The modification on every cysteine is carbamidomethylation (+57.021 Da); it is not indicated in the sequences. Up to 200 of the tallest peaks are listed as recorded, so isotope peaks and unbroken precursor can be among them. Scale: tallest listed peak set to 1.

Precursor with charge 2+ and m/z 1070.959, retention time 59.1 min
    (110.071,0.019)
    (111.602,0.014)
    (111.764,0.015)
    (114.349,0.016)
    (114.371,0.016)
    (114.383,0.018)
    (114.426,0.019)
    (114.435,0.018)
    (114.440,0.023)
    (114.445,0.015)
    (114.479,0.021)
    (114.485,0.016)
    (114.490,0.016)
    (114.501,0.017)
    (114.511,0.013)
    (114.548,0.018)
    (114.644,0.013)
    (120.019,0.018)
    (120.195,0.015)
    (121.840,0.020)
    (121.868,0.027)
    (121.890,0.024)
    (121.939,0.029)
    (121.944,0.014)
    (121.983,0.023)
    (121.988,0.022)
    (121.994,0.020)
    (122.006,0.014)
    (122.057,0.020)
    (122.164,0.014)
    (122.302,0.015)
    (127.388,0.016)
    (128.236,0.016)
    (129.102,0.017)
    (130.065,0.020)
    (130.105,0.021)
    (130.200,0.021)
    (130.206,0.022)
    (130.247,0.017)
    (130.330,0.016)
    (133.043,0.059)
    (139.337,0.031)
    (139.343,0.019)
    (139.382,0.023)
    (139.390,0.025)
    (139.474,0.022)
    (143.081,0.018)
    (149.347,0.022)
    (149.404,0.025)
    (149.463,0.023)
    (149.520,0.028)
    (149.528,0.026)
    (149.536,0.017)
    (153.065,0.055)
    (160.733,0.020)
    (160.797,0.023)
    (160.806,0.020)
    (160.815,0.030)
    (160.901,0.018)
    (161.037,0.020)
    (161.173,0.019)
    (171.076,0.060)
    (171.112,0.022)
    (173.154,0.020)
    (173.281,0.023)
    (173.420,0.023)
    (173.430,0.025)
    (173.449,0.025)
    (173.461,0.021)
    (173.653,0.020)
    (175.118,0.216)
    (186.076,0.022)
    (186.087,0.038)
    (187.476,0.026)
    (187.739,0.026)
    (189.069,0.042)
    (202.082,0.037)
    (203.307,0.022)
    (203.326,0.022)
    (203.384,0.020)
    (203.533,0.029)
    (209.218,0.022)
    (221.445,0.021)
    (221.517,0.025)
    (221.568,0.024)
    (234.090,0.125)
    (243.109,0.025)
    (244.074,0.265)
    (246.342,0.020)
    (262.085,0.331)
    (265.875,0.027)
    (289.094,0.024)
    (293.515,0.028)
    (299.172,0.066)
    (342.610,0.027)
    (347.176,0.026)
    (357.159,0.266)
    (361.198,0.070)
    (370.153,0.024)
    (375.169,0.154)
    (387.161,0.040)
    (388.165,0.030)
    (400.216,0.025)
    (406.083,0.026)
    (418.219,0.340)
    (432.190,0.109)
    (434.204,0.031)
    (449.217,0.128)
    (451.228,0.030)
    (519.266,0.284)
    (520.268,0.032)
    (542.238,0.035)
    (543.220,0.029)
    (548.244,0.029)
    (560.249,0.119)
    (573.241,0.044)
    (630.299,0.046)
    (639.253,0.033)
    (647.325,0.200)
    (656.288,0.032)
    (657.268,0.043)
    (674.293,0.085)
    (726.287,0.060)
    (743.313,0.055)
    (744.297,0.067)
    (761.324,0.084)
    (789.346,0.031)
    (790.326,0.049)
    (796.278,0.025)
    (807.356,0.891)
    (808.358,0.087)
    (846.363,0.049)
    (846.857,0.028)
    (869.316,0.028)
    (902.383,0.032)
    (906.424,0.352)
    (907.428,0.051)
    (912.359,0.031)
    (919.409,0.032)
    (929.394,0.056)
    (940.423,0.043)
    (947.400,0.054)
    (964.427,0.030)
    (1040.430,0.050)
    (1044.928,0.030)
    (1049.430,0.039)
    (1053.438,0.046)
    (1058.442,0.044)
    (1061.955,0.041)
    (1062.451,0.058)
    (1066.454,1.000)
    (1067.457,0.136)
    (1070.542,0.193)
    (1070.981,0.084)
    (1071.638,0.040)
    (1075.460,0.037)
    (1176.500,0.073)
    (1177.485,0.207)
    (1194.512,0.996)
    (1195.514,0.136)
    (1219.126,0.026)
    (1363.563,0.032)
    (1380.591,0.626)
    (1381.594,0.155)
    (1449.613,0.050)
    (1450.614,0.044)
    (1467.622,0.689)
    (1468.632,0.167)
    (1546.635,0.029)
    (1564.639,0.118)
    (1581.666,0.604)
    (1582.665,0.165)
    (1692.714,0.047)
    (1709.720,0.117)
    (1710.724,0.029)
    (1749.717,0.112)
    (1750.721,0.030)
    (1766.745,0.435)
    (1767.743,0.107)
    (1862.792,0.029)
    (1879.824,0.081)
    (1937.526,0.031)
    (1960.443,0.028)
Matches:
#1 CTLGQNSWQCVCQTGWR, probability 0.99
Modifications: only the fixed ones
Molecular formula: C88H133N29O28S3
Theoretical neutral mass: 2139.9037 Da
Bond coverage: 15 of 16
Taxon: Homo sapiens
Identified fragments:
- a1, 133.043
- int LG, 171.112
- y1, 175.118
- int GQ, 186.087
- int NS, 202.082
- a2, 234.090
- int QN, 243.109
- b2-18, 244.074
- b2, 262.085
- int QC, 289.094
- int LGQ, 299.172
- a3, 347.176
- b3-18, 357.159
- y2, 361.198
- b3, 375.169
- int GQNS, 387.161
- int QCV, 388.165
- int TLGQ, 400.216
- y3, 418.219
- b4, 432.190
- y4, 519.266
- y4 M+1, 520.268
- b5-18, 542.238
- b5-17, 543.220
- b5, 560.249
- y5-17, 630.299
- y5, 647.325
- b6-17, 657.268
- b6, 674.293
- b7-18, 743.313
- b7-17, 744.297
- b7, 761.324
- y6-18, 789.346
- y6-17, 790.326
- y6, 807.356
- y6 M+1, 808.358
- y13-18^2, 846.363
- y13-18^2 M+1, 846.857
- y7, 906.424
- y7 M+1, 907.428
- a8, 919.409
- b8-18, 929.394
- y15^2, 940.423
- b8, 947.400
- y8-17, 1049.430
- b9-17, 1058.442
- precursor-18^2, 1061.955
- precursor-17^2, 1062.451
- y8, 1066.454
- y8 M+1, 1067.457
- b9, 1075.460
- y9-18, 1176.500
- y9-17, 1177.485
- y9, 1194.512
- y9 M+1, 1195.514
- y10-17, 1363.563
- y10, 1380.591
- y10 M+1, 1381.594
- y11-18, 1449.613
- y11-18 M+1, 1450.614
- y11, 1467.622
- y11 M+1, 1468.632
- y12-17, 1564.639
- y12, 1581.666
- y12 M+1, 1582.665
- y13, 1709.720
- y13 M+1, 1710.724
- y14-17, 1749.717
- y14-17 M+1, 1750.721
- y14, 1766.745
- y14 M+1, 1767.743
- y15-17, 1862.792
- y15, 1879.824

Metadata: Organism of origin: Homo sapiens. The sample: strain: U2OS; material: cells; genotype: overexpression of TMEM55B-GFP; extract: GFP immunoprecipitation, gel bands. Digestion: trypsin. Which instrument and fragmentation? Orbitrap Fusion Lumos and HCD.